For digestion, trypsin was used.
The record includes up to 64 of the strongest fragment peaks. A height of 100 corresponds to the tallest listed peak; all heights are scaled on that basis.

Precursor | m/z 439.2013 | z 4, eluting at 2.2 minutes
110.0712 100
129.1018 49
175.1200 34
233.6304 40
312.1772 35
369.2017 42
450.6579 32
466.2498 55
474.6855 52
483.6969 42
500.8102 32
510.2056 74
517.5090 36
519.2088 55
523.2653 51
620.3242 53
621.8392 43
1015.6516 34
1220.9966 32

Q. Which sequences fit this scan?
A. SHEEMHNTAPPGPGHR
Reliability: 99%

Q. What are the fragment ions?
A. immonium H (110.0712); y1 (175.1200); y4²⁺ (233.6304); y2 (312.1772); y3 (369.2017); y4 (466.2498); b8-H2O²⁺ (474.6855); b8²⁺ (483.6969); b9-H2O²⁺ (510.2056); b9²⁺ (519.2088); y5 (523.2653); y6 (620.3242)